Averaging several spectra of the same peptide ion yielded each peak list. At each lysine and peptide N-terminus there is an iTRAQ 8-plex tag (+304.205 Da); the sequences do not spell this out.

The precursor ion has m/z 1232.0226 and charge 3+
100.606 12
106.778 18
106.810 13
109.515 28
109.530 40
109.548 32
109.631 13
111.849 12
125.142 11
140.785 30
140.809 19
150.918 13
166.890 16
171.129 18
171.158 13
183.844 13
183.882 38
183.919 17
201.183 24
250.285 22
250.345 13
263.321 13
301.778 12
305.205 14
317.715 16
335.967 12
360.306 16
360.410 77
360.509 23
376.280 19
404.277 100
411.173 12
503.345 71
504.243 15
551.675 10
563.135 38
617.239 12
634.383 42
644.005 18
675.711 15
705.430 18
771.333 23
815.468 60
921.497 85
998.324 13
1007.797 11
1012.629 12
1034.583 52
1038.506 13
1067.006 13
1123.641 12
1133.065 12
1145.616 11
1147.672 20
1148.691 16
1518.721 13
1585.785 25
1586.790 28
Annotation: 504.243 = y5 | 815.468 = y8 +IVV | 1585.785 = y16 | 404.277 = b1 +V | 503.345 = b2 +V | 634.383 = b3 +M | 705.430 = b4 +A | 921.497 = b6 +TD | 1034.583 = b7 +L | 1147.672 = b8 +L | 376.280 = a1 | 305.205 = intact tag | 1148.691 = b8 iso1 | 1586.790 = y16 iso1
Putative IDs: {"VVMATDLLALTMLKPPGEFGADIVVGSGQR": 0.90}
Modifications: only the fixed ones
Elemental formula: C151[13C]14H277N41[15N]2O47S2
Monoisotopic mass: 3693.0459 Da
Explained intensity: 41%

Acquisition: The sample is from Arabidopsis thaliana. How were the ions fragmented? By HCD.